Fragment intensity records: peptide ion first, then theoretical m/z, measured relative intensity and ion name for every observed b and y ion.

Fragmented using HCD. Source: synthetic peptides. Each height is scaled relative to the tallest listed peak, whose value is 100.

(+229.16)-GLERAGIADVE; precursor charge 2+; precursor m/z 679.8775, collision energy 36
1112.626[3] b9,
1072.563[1] y10,
959.479[2] y9,
830.437[2] y8,
685.419[2] b4,
606.351[6] b10^2,
556.817[100] b9^2,
529.318[5] b3,
499.303[5] b8^2,
463.785[4] b7^2,
407.243[3] b6^2,
400.276[3] b2,
378.732[1] b5^2,
287.192[2] b1,
247.129[5] y2,
148.060[4] y1

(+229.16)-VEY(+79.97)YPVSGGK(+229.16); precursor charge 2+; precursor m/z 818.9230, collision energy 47
961.427[1] b5,
936.535[2] y7,
864.374[6] b4,
773.472[18] y6,
701.311[23] b3,
676.419[4] y5,
577.351[30] y4,
490.319[18] y3,
458.281[100] b2,
433.297[12] y2,
376.276[15] y1,
329.239[71] b1

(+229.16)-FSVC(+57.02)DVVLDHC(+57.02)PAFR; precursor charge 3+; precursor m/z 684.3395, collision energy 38
1328.642[1] y11,
1264.645[7] b9,
1149.618[2] b8,
1114.546[9] y9,
1036.533[12] b7,
1015.478[22] y8,
937.465[35] b6,
902.394[26] y7,
838.397[100] b5,
787.367[52] y6,
781.371[2] b11^2,
744.840[1] y12^2,
723.370[9] b4,
701.355[4] b10^2,
650.308[33] y5,
607.311[4] y10^2,
563.339[31] b3,
557.777[4] y9^2,
508.243[8] y8^2,
490.277[49] y4,
464.271[23] b2,
451.701[8] y7^2,
394.187[17] y6^2,
393.224[3] y3,
377.239[8] b1,
322.187[4] y2,
175.119[16] y1

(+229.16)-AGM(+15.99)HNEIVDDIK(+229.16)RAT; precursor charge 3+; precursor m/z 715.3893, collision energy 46
1502.838[4] y11,
1388.795[4] y10,
1259.752[7] y9,
1146.668[14] y8,
1047.600[11] y7,
932.573[25] y6,
817.546[30] y5,
751.922[4] y11^2,
704.462[4] y4,
642.323[6] b4,
630.380[8] y9^2,
573.838[6] y8^2,
524.303[100] y7^2,
505.264[24] b3,
466.790[56] y6^2,
443.208[23] b6^2,
409.276[72] y5^2,
378.687[30] b5^2,
358.229[97] b2,
352.734[3] y4^2,
321.665[13] b4^2,
301.207[73] b1,
120.066[7] y1

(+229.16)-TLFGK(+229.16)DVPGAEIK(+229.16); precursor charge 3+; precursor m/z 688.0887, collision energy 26
1219.745[3] b7,
942.582[21] y7,
866.524[4] y12^2,
843.995[3] b12^2,
843.514[28] y6,
809.982[6] y11^2,
787.453[5] b11^2,
746.461[3] y5,
736.448[5] y10^2,
722.932[4] b10^2,
687.413[100] b9^2,
658.903[3] b8^2,
610.376[56] b7^2,
560.842[52] b6^2,
489.360[4] y2,
422.260[8] y6^2,
376.276[4] y1,
331.218[3] b1

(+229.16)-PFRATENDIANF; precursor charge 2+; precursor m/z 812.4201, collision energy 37
1344.711[3] b10,
1273.674[4] b9,
1160.590[27] b8,
1045.563[2] b7,
931.520[2] b6,
729.881[8] b11^2,
672.859[13] b10^2,
637.341[14] b9^2,
630.393[1] b3,
580.799[100] b8^2,
523.285[3] b7^2,
474.291[1] b2,
466.264[2] b6^2,
280.129[3] y2,
166.086[2] y1

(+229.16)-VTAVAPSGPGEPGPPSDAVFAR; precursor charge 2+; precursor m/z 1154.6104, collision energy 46
1113.569[10] y11,
1016.516[2] y10,
959.495[4] y9,
862.442[3] y8,
765.389[2] y7,
678.357[3] y6,
671.429[13] b5,
600.392[36] b4,
563.330[49] y5,
501.323[99] b3,
492.293[5] y4,
430.286[100] b2,
393.224[6] y3,
329.239[68] b1,
246.156[6] y2,
175.119[28] y1

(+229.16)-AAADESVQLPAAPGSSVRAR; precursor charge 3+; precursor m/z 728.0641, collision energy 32
1353.721[1] b12,
1309.734[1] y13,
1181.675[3] y12,
1114.594[19] b9,
1068.591[40] y11,
1004.537[5] b19^2,
1001.510[35] b8,
971.538[4] y10,
969.018[4] b18^2,
941.492[6] y19^2,
900.501[5] y9,
873.452[27] b7,
870.455[2] y17^2,
829.464[33] y8,
812.942[29] y16^2,
774.383[41] b6,
748.421[15] y15^2,
732.411[3] y7,
704.905[4] y14^2,
687.351[21] b5,
675.390[1] y6,
655.370[9] y13^2,
591.341[17] y12^2,
588.358[1] y5,
558.308[36] b4,
534.799[100] y11^2,
486.273[2] y10^2,
450.754[14] y9^2,
443.282[6] b3,
415.236[38] y8^2,
372.244[5] b2,
301.207[8] b1,
294.682[1] y5^2,
251.166[1] y4^2,
246.156[4] y2,
175.119[13] y1

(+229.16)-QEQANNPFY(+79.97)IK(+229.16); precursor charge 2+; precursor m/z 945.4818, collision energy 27
1532.735[7] y10,
1514.688[24] b10,
1275.634[15] y8,
1204.596[15] y7,
1158.574[7] b8,
1090.554[16] y6,
976.511[57] y5,
914.453[74] b6,
800.410[30] b5,
732.389[16] y3,
686.367[15] b4,
615.330[25] b3,
489.360[27] y2,
487.271[29] b2,
376.276[100] y1,
358.229[27] b1